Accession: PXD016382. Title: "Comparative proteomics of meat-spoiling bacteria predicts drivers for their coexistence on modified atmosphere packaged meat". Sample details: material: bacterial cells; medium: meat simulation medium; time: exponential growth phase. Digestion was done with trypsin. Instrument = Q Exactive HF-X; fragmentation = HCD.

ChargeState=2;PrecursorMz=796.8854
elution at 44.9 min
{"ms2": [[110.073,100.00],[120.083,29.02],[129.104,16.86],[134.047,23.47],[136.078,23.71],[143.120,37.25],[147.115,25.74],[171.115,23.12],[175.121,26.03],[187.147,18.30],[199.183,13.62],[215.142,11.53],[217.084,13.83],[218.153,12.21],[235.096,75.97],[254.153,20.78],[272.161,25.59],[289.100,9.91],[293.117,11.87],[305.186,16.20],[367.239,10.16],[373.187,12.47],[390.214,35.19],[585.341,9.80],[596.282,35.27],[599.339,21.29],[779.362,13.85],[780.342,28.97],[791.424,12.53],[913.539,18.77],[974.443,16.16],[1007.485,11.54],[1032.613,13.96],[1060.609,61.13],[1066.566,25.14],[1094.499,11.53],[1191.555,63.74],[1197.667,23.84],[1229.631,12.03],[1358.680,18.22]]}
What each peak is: 134.047 (y1) | 235.096 (y2) | 171.115 (b2) | 272.161 (b3) | 1066.566 (b10) | 1229.631 (b11) | 1358.680 (b12) | 217.084 (y2-H2O) | 254.153 (b3-H2O) | 367.239 (b4-H2O) | 143.120 (a2) | 187.147 (int. IT-CO) | 215.142 (int. IT) | 293.117 (int. EY) | 110.073 (Imm-H) | 136.078 (Imm-Y)
Putative peptide: GITINTSHIEYETD
Certainty: 90%
PTMs: none; Error: +12.3 ppm; Intensity explained: 46%; Cleavages seen: 6 of 13; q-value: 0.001; Protein match: Elongation factor Tu (tuf, A0AAW9K5J9); Protein positions: 60-73; Organism: Carnobacterium maltaromaticum; Observed mass: 1591.756 Da; Termini: one end was not made by the enzyme; Order not fixed by the main ion series: G1-I2, I4-E10